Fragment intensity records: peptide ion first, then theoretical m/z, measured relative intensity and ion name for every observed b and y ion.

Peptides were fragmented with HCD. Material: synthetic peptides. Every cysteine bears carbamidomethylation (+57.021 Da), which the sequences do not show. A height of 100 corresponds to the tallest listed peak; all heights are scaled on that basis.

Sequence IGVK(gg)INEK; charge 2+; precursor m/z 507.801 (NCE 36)
147.113 19 y1
171.113 24 b2
270.181 2 b3
276.155 13 y2
373.214 5 y5^2
390.198 53 y3
422.748 14 y6^2
451.259 9 y7^2
503.282 59 y4
512.319 20 b4
625.403 2 b5
745.420 60 y5
844.489 27 y6
901.510 100 y7

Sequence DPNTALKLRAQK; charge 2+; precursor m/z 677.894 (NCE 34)
147.113 8 y1
213.087 7 b2
275.171 2 y2
327.130 6 b3
346.208 6 y3
428.178 10 b4
499.215 10 b5
502.310 9 y4
514.832 8 y9^2
571.854 13 y10^2
604.841 6 b11^2
615.394 25 y5
620.380 100 y11^2
743.489 27 y6
856.573 35 y7
927.610 29 y8
1028.657 17 y9
1142.700 10 y10

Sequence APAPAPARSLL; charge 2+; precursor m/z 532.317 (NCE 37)
132.102 2 y1
169.097 80 b2
240.134 18 b3
328.708 24 y6^2
337.187 4 b4
408.224 1 b5
412.753 17 y8^2
488.319 1 y4
559.356 3 y5
656.409 78 y6
727.446 24 y7
824.499 100 y8
895.536 44 y9
992.589 3 y10

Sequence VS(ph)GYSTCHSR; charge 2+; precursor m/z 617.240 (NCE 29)
175.119 11 y1
262.151 26 y2
267.074 5 b2
330.648 7 y5^2
374.164 29 y6^2
399.210 24 y3
455.695 20 y7^2
484.206 23 y8^2
559.241 68 y4
567.705 6 y9^2
660.288 55 y5
747.320 100 y6
910.384 18 y7
967.405 18 y8

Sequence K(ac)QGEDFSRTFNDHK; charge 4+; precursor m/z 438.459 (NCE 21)
142.589 5 y2^2
147.113 4 y1
243.121 4 b4^2
284.172 14 y2
299.171 21 b2
300.635 1 b5^2
335.502 3 y8^3
356.193 11 b3
381.182 1 y6^2
384.525 32 y9^3
399.199 4 y3
422.867 12 y10^3
459.233 7 y7^2
484.888 19 y12^3
485.235 39 b4
495.736 1 b8^2
502.749 100 y8^2
513.242 8 y4
527.574 3 y13^3
546.259 9 b9^2
576.283 45 y9^2
600.262 54 b5
619.794 5 b10^2
633.797 51 y10^2
676.815 1 b11^2
734.329 3 b12^2
747.331 1 b6

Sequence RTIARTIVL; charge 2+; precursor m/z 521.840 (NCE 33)
132.102 27 y1
231.170 53 y2
258.156 6 b2
299.693 48 b5^2
336.724 7 y6^2
350.217 43 b6^2
371.240 11 b3
393.266 11 y7^2
406.759 43 b7^2
443.790 9 y8^2
456.293 100 b8^2
598.378 3 b5
601.403 4 y5
672.440 19 y6
785.524 34 y7
886.572 72 y8

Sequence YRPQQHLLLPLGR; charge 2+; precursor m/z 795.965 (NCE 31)
175.119 100 y1
232.140 3 y2
320.172 24 b2
442.277 15 y4
462.246 11 b7^2
518.788 12 b8^2
555.361 6 y5
575.330 8 b9^2
636.383 33 y11^2
668.445 5 y6
673.342 5 b5
781.529 4 y7
810.401 5 b6
918.588 9 y8
923.485 4 b7
1036.569 8 b8
1149.653 24 b9
1271.758 45 y11

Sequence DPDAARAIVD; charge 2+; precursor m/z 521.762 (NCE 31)
134.045 23 y1
213.087 42 b2
233.113 60 y2
313.648 12 b6^2
328.114 53 b3
349.167 62 b7^2
399.151 15 b4
405.709 16 b8^2
455.243 10 b9^2
464.248 34 y9^2
470.188 4 b5
573.336 15 y5
626.289 7 b6
644.373 57 y6
697.326 71 b7
715.410 65 y7
810.410 100 b8
830.437 95 y8
909.479 10 b9
927.489 2 y9

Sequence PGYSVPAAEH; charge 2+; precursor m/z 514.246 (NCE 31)
155.081 35 b2
156.077 100 y1
285.119 10 y2
318.145 19 b3
356.156 7 y3
405.177 16 b4
427.194 4 y4
504.245 9 b5
524.246 93 y5
623.315 11 y6
710.347 19 y7
873.410 12 y8
930.432 22 y9

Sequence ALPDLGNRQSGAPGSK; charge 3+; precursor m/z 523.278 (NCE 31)
147.113 7 y1
185.128 12 b2
234.145 5 y2
291.166 1 y3
388.219 27 y4
459.256 1 y5
501.260 4 y10^2
516.278 3 y6
529.771 28 y11^2
586.313 65 y12^2
603.310 3 y7
643.826 62 y13^2
692.352 100 y14^2